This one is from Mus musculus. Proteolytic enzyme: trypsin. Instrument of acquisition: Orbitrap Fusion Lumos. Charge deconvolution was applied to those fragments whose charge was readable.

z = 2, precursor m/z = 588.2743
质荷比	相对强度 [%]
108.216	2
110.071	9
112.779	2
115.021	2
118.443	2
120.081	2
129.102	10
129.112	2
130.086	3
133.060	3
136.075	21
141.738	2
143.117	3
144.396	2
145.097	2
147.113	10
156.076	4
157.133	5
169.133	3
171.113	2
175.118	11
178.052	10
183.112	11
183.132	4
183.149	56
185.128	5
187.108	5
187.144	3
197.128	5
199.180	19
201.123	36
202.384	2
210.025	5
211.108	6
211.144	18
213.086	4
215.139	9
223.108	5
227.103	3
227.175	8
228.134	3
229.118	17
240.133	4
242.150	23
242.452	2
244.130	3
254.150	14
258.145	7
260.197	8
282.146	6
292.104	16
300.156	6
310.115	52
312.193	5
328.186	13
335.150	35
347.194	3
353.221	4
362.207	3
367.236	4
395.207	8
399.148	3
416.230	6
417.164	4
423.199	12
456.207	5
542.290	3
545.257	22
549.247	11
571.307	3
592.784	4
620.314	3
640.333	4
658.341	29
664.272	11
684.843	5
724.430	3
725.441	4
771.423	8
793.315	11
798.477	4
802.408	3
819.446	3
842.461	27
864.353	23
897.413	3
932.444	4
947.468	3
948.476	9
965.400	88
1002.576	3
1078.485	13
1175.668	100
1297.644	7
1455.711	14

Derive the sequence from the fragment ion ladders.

Since the precursor at m/z 588.2743 has charge 2+, its neutral mass is 1174.534 Da.

y series from the C-terminal end, starting value H2O + H+ (19.018):
y1 175.118: +156.100 = R
y2 335.150: +160.032 = C(+57.02)
y4 549.247: +214.097 = a gap that could be D + V
y5 664.272: +115.025 = D
y6 793.315: +129.043 = E
y7 864.353: +71.038 = A
y8 965.400: +101.047 = T
y9 1078.485: +113.085 = L/I
Delta mass, final y ion to intact peptide (MH+): 97.06 = P

In the b series, reading runs from the N-terminus and begins at a proton (1.007):
b2 211.144: +210.137 = a gap that could be L/I + P
b3 312.193: +101.049 = T

Putting the steps together: PLTAED[gap 214.097]C[Carbamidomethyl]R. This is not a full sequence. Read L as L or I.

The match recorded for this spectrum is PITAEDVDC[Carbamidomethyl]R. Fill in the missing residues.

214.097: VD, 214.095 by calculation
Total: 1174.529 Da calculated, 1174.534 Da from the precursor.

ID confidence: confident, 99%
Ions assigned: y8 = 965.400, a2 = 183.149, y2 = 335.150, y7 = 864.353, b2 = 211.144, y9 = 1078.485, y6 = 793.315, y4 = 549.247, y1 = 175.118, y5 = 664.272, b3 = 312.193, int. TAED = 417.164